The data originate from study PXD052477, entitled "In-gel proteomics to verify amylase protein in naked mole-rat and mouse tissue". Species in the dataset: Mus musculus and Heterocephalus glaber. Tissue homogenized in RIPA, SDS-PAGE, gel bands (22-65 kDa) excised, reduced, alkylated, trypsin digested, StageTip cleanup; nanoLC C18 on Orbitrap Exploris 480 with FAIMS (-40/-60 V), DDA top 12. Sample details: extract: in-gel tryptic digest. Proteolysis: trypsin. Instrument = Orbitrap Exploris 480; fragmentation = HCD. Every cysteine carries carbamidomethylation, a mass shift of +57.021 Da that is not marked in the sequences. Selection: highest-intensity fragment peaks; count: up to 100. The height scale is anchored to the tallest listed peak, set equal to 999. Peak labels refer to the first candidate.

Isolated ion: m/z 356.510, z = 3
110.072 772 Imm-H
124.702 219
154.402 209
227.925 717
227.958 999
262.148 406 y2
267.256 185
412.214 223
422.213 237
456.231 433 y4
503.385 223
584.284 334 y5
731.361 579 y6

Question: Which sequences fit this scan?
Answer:
1) AQHFQGHSR (almost certain)

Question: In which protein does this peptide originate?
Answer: Propionyl-CoA carboxylase alpha chain, mitochondrial (Pcca, A0AAX6RGC5, Heterocephalus glaber), residues 569 to 577 (other genes whose proteins hold it: 1).